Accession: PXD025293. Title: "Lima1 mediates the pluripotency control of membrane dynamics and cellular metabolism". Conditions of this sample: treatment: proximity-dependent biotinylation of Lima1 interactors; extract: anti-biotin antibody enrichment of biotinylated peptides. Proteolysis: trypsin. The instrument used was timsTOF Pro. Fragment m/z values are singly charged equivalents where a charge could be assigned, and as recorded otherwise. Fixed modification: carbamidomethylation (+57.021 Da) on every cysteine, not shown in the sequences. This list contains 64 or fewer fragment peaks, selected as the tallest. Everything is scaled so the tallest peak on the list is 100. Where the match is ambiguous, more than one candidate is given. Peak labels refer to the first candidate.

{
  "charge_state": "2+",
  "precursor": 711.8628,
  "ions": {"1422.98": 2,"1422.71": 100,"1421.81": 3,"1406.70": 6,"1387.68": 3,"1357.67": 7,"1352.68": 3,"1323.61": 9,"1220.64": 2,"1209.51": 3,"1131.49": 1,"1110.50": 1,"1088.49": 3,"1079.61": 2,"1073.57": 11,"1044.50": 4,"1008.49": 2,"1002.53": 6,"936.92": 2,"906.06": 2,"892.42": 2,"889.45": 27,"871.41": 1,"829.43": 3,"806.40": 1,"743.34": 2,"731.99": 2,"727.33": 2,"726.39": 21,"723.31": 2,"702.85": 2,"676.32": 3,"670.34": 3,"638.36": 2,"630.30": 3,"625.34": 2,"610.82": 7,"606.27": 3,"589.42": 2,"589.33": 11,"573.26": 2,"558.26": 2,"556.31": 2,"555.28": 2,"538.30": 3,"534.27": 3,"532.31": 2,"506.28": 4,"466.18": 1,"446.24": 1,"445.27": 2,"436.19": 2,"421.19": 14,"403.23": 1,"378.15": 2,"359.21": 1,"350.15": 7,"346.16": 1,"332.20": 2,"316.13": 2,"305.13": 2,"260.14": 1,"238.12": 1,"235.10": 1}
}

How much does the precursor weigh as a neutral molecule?
Subtract 1.00728 from the m/z and multiply the result by 2: 1421.711 Da.

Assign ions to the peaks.
445.27 (y4) | 532.31 (y5 +S) | 589.33 (y6 +G) | 726.39 (y7 +H) | 889.45 (y8 +Y) | 1002.53 (y9 +I) | 1073.57 (y10 +A) | 1220.64 (y11 +F) | 610.82 (y11++) | 350.15 (b3 +AMF) | 421.19 (b4 +A) | 534.27 (b5 +I) | 1088.49 (b10-H2O) | 573.26 (b11-H2O++) | 506.28 (a5) | 702.85 (precursor-H2O++) | 1422.71 (precursor) | 332.20 (int FAI)

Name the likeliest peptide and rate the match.
* AMFAIYHGSQGLK, probability 99%

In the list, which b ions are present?
b3, b4 and b5.

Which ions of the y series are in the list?
y4, y5, y6, y7, y8, y9, y10 and y11.

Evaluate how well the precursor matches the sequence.
The theoretical m/z is 711.8636, which gives an error of -1.1 ppm.